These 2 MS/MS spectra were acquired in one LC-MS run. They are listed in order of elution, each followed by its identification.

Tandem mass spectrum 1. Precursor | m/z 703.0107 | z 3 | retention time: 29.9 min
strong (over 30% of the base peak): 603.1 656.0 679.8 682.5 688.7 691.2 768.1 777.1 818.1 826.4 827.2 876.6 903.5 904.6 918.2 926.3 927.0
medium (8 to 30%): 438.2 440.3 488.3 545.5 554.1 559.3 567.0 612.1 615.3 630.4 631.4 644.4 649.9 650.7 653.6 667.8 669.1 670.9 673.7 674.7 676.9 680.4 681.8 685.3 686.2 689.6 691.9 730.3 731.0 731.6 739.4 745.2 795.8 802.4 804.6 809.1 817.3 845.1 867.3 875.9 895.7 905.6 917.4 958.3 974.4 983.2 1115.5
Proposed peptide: AALTVVGDNLPDTATAGNVNR + a calcium ion in place of two protons (+37.947 Da) (site open), probability 90%
Assignments: b12^2 603.1, y15^2 777.1, y16^2 826.4, b14^2 688.7, y9 903.5, y18^2 926.3, y5 559.3, y17^2 875.9, y8 802.4, b13^2 653.6, y19^2 983.2, y6 630.4, y7 731.6, b5-18 438.2, b15^2 or y14-18^2 739.4, b11^2 545.5, y11 1115.5

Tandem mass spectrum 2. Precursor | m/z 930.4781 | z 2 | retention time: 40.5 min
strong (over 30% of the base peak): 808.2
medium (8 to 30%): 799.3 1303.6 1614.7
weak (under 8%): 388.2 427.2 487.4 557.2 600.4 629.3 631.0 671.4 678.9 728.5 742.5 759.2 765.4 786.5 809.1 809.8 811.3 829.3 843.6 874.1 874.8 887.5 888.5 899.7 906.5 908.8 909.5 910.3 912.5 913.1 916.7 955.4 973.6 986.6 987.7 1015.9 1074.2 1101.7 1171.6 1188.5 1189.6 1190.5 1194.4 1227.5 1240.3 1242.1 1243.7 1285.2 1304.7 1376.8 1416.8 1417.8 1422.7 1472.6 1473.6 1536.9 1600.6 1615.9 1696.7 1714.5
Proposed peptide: C[Propionamide]APTLDSDVTDALVGALK, probability 90%
Matched intensity: 71% | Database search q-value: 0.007 | Residues the ladder does not order: P3-T4, L13-V14, G15-K18
Assignments: y16^2 808.2, y16-18^2 or y16-17^2 799.3, y13 1303.6, y16 1614.7, y12 1188.5, y9 887.5, y13+i 1304.7, y4 388.2, y10 986.6, y14 1416.8, y9+i 888.5, y8 786.5, y14+i 1417.8, y7 671.4, b9-18 955.4, b8 874.1, b5 557.2, b14 1472.6, y11 1101.7, y6 600.4, y17^2 843.6, y10+i 987.7

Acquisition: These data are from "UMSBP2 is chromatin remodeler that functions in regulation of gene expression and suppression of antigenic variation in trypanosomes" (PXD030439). The sample originates from Trypanosoma brucei. Sample details: material: cell lysate; treatment: affinity pull-down with TbUMSBP2 bait; extract: high-salt eluate, SDS-PAGE gel band, tryptic digest. Proteins were proteolysed with trypsin. Instrument: LTQ Orbitrap (fragmentation by CID). Fragment m/z values are accurate only to about 0.5.